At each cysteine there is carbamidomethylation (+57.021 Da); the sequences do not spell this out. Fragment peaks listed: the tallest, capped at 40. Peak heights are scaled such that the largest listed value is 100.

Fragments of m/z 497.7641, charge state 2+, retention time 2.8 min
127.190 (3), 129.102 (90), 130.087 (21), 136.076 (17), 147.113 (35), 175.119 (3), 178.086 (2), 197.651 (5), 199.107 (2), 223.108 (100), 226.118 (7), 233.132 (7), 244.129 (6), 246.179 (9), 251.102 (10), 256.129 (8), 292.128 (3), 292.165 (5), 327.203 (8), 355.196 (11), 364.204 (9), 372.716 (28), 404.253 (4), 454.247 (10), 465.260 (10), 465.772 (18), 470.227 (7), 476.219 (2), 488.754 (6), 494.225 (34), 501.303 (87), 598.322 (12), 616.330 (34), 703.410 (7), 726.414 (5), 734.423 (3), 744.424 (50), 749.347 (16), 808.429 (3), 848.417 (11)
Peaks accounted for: y1-H2O+ (129.102) | y1-NH3+ (130.087) | imm Y (136.076) | y1+ (147.113) | a2+ (223.108) | int. KD (244.129) | y2+ (246.179) | b2+ (251.102) | int. PSA (256.129) | int. YK (292.165) | int. PSAV (355.196) | y7-NH3++ (364.204) | y7++ (372.716) | y4+ (404.253) | y8++ (454.247) | b4-H2O+ (476.219) | parent-H2O++ (488.754) | b4+ (494.225) | y5+ (501.303) | y6-H2O+ (598.322) | y6+ (616.330) | y7-H2O+ (726.414) | y7+ (744.424) | b7+ (749.347) | b8+ (848.417)
Candidate: SYKDPSAVK
Conf.: 0.99
Modified residues: none; Elemental formula: C44H71N11O15; Calculated mass: 993.5131 Da; Cleavages seen: 7 of 8; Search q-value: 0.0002

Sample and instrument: The proteins were cleaved with trypsin. Fragmentation method: HCD.